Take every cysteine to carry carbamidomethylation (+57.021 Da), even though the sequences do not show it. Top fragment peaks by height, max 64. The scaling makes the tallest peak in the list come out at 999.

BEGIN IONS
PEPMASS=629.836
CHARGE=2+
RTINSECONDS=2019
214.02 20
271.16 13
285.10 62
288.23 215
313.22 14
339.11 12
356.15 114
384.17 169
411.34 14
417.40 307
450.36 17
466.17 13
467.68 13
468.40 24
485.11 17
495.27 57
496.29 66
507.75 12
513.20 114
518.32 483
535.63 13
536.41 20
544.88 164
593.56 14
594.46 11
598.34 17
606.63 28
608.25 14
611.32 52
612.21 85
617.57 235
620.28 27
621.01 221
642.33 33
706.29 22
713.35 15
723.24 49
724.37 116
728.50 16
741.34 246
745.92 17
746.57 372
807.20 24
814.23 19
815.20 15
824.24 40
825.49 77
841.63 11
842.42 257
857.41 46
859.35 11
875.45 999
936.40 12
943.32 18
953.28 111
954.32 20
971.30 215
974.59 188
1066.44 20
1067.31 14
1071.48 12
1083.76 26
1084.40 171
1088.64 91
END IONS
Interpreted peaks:
288.23 y2
417.40 y3
518.32 y4
617.57 y5
746.57 y6
875.45 y7
974.59 y8
1088.64 y9
544.88 y9(2+)
285.10 b3
384.17 b4
513.20 b5
642.33 b6
741.34 b7
842.42 b8
971.30 b9
1084.40 b10
857.41 y7-H2O
495.27 b5-H2O
496.29 b5-NH3
723.24 b7-H2O
724.37 b7-NH3
824.24 b8-H2O
825.49 b8-NH3
953.28 b9-H2O
356.15 a4
621.01 parent-H2O(2+)
Top candidate: GLNVEEVTELR, high, 99%
Molecular formula: C53H91N15O20
Intensity explained: 88%
Source protein: Large ribosomal subunit protein uL10 (rplJ, A0A1F2PFA2)
Protein's organism: Acetobacterium wieringae
Precursor neutral mass: 1257.657 Da

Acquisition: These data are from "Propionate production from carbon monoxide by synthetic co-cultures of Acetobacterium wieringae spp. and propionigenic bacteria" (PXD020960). Organisms in this study: Acetobacterium wieringae and Anaerotignum neopropionicum DSM 3847. Sample conditions: strain: Acetobacterium wieringae strain JM + Anaerotignum neopropionicum DSM 3847; material: cell pellet; treatment: carbon monoxide with 20 mM acetate; medium: basal medium with 1 mM formate, 0.1 g/L yeast extract, 20 mM acetate, CO/N2/CO2 (50:30:20) headspace; time: day 15; extract: SDS lysate, in-gel trypsin digest; fraction: gel slice 3. The peptides result from digestion with trypsin. Spectra were acquired by CID fragmentation; the instrument was LTQ Orbitrap. Fragment m/z values are accurate only to about 0.5.